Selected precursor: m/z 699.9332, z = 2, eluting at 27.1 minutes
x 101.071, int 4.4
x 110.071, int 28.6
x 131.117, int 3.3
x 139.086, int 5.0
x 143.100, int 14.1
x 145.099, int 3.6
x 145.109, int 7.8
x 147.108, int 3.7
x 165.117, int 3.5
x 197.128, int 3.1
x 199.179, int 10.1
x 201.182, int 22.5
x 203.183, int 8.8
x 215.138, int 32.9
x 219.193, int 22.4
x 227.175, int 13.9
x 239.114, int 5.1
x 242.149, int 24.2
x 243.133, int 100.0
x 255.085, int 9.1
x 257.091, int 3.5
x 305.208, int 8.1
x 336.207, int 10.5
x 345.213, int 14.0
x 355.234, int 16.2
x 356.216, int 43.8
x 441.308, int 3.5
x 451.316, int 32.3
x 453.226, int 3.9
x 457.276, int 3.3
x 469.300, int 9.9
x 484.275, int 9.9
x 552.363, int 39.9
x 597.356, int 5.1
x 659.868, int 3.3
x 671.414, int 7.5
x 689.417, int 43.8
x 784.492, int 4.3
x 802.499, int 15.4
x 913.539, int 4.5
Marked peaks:
immonium Q 101.071
immonium H 110.071
internal-IL-CO 199.179
a2 215.138
internal-IL 227.175
internal-HT 239.114
internal-LQ 242.149
b2 243.133
cleaved tag 305.208
internal-ILQ 355.234
b3 356.216
a4 441.308
y1 451.316
y5-NH3^2 457.276
b4 469.300
internal-EILQ 484.275
y2 552.363
b5 597.356
y3-H2O 671.414
y3 689.417
y4-H2O 784.492
y4 802.499
y5-NH3 913.539
Likeliest peptide: LEILQIHTK(itraq8)
How sure: high, 99%
Mass error: -2.2 ppm
Backbone bonds with an ion: 7 of 8
Observed mass: 1397.852 Da

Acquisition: The peptides result from digestion with trypsin. MS/MS acquired on Q Exactive.